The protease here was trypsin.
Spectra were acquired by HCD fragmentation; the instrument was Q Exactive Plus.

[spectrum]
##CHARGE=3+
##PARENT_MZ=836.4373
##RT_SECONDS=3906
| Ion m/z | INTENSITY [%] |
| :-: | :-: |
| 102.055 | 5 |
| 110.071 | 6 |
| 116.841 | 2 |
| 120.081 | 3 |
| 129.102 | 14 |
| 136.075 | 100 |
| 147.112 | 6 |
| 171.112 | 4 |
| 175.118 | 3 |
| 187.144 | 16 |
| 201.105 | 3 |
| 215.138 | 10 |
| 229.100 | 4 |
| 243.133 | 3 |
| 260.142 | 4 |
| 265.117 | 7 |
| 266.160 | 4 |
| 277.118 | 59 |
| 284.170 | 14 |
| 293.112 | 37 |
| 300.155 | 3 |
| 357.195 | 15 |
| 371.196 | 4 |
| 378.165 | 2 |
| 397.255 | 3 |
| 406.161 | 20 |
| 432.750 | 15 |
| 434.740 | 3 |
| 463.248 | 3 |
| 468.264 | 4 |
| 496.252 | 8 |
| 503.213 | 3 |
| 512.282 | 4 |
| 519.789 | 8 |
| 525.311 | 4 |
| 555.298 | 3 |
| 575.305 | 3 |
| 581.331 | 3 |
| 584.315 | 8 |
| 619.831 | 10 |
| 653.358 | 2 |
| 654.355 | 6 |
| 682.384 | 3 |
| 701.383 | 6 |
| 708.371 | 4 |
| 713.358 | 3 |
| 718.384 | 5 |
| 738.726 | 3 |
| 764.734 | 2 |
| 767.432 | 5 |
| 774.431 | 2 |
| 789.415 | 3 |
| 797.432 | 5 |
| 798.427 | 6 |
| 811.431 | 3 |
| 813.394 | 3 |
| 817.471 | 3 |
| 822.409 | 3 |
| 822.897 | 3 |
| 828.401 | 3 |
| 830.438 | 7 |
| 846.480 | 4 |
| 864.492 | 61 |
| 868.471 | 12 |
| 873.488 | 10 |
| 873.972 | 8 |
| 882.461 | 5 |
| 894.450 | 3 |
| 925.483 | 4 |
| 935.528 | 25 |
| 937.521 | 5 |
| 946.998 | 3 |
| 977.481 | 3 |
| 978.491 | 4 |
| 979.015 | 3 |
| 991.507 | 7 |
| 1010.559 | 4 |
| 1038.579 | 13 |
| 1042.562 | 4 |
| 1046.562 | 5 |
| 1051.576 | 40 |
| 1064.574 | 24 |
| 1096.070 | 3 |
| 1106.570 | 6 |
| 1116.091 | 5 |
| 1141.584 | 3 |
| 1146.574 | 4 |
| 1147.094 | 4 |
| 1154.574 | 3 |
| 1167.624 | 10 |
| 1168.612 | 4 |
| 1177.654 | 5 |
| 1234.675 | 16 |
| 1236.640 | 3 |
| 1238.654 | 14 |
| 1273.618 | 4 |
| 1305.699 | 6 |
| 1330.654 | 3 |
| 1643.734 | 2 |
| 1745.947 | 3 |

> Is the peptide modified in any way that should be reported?
The answer is yes: acetylation on the N-terminus and a diglycine remnant of ubiquitin on K9.

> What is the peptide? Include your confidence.
(+42.01)-AYEPMKPTK(+114.04)AGLEAPLEQIHK
Confidence: secure, 99%

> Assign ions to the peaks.
102.055 -> Imm-E, 110.071 -> Imm-H, 129.102 -> y1-H2O, 136.075 -> Imm-Y, 147.112 -> y1, 171.112 -> int. GL, 201.105 -> int. PM-CO, 215.138 -> int. LE-CO, 229.100 -> int. PM, 243.133 -> int. LE, 260.142 -> int. MK, 265.117 -> int. YE-CO, 266.160 -> y2-H2O, 277.118 -> b2, 284.170 -> y2, 293.112 -> int. YE, 300.155 -> int. GLE, 357.195 -> int. PMK, 378.165 -> a3, 397.255 -> y3, 406.161 -> b3, 432.750 -> y7^2, 468.264 -> y8^2, 503.213 -> b4, 512.282 -> int. PTK(+114.04)A, 525.311 -> y4, 555.298 -> int. PMKPT, 581.331 -> int. PLEQI, 653.358 -> y12^2, 654.355 -> y5, 682.384 -> int. PTK(+114.04)AGL, 701.383 -> y18^3, 713.358 -> b12-H2O^2, 718.384 -> int. PLEQIH, 767.432 -> y6, 774.431 -> y13^2, 797.432 -> int. PMKPTK(+114.04), 813.394 -> b14-H2O^2, 822.409 -> b14^2, 830.438 -> precursor-H2O^3, 846.480 -> y7-H2O, 864.492 -> y7, 873.488 -> y15^2, 935.528 -> y8, 937.521 -> y16^2, 1042.562 -> y18-H2O^2, 1046.562 -> y9-H2O, 1051.576 -> y18^2, 1064.574 -> y9, 1116.091 -> y19^2, 1177.654 -> y10, 1234.675 -> y11, 1273.618 -> b10, 1305.699 -> y12, 1330.654 -> b11, 1745.947 -> y15